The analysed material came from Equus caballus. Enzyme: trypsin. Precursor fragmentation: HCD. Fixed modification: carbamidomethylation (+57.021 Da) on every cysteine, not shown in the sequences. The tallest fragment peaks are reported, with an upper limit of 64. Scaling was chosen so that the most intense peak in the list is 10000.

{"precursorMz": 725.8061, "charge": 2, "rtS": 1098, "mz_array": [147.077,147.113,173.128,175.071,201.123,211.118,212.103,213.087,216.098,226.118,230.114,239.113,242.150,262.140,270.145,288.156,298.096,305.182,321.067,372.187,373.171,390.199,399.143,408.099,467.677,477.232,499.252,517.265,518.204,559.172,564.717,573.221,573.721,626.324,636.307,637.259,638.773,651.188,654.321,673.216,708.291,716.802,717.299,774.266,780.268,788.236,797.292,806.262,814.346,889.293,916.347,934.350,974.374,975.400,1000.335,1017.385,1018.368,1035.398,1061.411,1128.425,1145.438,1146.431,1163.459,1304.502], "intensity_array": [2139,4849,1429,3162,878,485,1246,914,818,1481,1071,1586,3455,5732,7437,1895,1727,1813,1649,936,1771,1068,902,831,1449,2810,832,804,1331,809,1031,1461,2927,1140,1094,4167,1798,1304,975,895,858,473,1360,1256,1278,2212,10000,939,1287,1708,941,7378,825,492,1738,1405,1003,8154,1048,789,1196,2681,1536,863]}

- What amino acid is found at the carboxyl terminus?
  Lysine (K)

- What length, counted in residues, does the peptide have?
  12 amino acid residues.

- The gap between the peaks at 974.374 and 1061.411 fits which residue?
  gap=87.037; residue=serine (S); residue mass=87.032

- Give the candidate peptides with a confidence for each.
  1) SSLQTHCCSQDK: 0.99

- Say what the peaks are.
  147.113  y1
262.140  y2
390.199  y3
477.232  y4
637.259  y5
797.292  y6
399.143  y6²⁺
934.350  y7
467.677  y7²⁺
1035.398  y8
518.204  y8²⁺
1163.459  y9
638.773  y10²⁺
175.071  b2
288.156  b3
517.265  b5
654.321  b6
814.346  b7
974.374  b8
1061.411  b9
1304.502  b11
372.187  y3-H2O
373.171  y3-NH3
780.268  y6-NH3
916.347  y7-H2O
1017.385  y8-H2O
1018.368  y8-NH3
1145.438  y9-H2O
1146.431  y9-NH3
573.221  y9-H2O²⁺
573.721  y9-NH3²⁺
270.145  b3-H2O
499.252  b5-H2O
636.307  b6-H2O
147.077  a2
626.324  a6
716.802  precursor-H2O²⁺
717.299  precursor-NH3²⁺
173.128  internal-SL-CO
201.123  internal-SL
211.118  internal-TH-CO
212.103  internal-QT-H2O
216.098  internal-SQ
230.114  internal-QT
239.113  internal-TH
242.150  internal-LQ
298.096  internal-HC
321.067  internal-CC
408.099  internal-CCS
559.172  internal-THCC

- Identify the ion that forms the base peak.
  mz=797.292; ion=y6; description=the last 6 residues (CCSQDK), charge 1+

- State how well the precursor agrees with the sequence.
  Error in ppm: 0.0 (calculated m/z 725.8061).